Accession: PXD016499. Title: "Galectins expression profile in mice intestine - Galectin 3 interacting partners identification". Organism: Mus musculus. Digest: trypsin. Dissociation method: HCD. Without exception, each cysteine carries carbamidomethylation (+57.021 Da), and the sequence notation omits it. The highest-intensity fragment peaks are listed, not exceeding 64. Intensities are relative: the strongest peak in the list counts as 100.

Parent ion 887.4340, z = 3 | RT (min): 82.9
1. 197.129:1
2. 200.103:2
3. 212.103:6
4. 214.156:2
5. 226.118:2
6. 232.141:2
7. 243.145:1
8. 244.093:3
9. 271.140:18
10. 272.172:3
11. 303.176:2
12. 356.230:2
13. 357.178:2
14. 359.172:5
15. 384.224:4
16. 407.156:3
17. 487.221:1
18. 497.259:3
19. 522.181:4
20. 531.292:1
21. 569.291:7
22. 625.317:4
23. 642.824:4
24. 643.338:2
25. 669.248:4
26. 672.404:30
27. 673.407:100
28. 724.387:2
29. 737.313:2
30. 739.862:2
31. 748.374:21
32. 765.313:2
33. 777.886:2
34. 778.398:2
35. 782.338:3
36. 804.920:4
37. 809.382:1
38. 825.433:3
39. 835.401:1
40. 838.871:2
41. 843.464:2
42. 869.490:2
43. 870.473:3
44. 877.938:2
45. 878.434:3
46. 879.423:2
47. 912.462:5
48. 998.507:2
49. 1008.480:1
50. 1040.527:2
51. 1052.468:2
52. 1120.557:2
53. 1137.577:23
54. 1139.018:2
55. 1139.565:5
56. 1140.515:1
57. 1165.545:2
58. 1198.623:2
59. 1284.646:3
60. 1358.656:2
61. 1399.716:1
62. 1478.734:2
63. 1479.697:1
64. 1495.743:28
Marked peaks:
y2 +GR	232.141
y3 +A	303.176
y5 +GH	497.259
y6 +Q	625.317
y7 +V	724.387
y8 +T	825.433
y9 +S	912.462
y10 +Q	1040.527
y11 +P	1137.577
y11^2	569.291
y12 +F	1284.646
y12^2	642.824
y14 +PN	1495.743
y14^2	748.374
y15^2 +I	804.920
b3 +AAQ	271.140
b4 +I	384.224
b5 +F	531.292
b7 +DY	809.382
b9 +NE	1052.468
b10 +I	1165.545
y11-17	1120.557
y14-17^2	739.862
a3	243.145
a4	356.230
internal AQ	200.103
internal PN	212.103
internal PQ	226.118
internal NE	244.093
internal NEI	357.178
internal PNF	359.172
internal YNE	407.156
internal DYNE	522.181
Suggested sequence: AAQIFDYNEIPNFPQSTVQGHAGR
Assignment confidence: 0.99
Modified residues: none
Monoisotopic mass: 2659.2779 Da
Error: +0.8 ppm
Explained intensity: 48%
Backbone bonds with an ion: 16 of 23
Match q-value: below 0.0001
Observed mass: 2659.280 Da